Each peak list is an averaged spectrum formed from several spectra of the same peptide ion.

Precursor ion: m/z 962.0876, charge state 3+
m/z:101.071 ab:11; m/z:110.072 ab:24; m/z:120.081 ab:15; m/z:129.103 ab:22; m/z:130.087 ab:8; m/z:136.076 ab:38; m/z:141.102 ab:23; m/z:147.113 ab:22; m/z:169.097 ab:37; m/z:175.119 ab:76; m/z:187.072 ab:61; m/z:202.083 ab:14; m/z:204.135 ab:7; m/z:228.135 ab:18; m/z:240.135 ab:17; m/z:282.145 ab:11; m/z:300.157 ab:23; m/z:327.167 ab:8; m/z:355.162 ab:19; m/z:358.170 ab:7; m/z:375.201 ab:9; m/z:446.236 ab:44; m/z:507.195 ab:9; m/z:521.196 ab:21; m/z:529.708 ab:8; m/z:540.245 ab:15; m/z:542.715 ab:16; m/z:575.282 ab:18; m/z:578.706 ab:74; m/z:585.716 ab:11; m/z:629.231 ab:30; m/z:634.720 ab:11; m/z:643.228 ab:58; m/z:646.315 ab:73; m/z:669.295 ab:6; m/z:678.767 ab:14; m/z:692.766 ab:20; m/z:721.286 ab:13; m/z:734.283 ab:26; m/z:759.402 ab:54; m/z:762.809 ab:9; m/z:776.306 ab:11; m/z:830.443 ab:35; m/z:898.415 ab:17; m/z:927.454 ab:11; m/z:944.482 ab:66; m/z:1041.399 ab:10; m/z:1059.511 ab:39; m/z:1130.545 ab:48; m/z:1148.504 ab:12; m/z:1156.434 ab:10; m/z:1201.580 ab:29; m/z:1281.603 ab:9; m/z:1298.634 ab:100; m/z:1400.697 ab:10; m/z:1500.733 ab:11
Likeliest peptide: DALNSGSAGTEDEVTTPAADNAIAEAAER, carrying a potassium ion in place of a proton (+37.956 Da) at an undetermined site
Confidence in the match: confident, 99%
Source protein: Modulator of FtsH protease HflC (hflC, P0ABC3)
Peak assignments:
y13	1298.63
y1	175.12
y6	646.32
y9	944.48
b2	187.07
y7	759.40
y11	1130.55
y4	446.24
y10	1059.51
int(PA)	169.10
y8	830.44
y12	1201.58
int(PA-CO)	141.10
b3	300.16
int(PAAD)	355.16
int(LN)	228.14
y5	575.28
int(PAA)	240.14
b6-H2O	540.25
int(NS)	202.08
y9-NH3	927.45
y15	1500.73
b3-H2O	282.15
b12	1156.43
b11	1041.40
y3	375.20
y13-NH3	1281.60
y3-NH3	358.17

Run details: The origin of the sample is Escherichia coli. For these spectra the fragmentation method was HCD.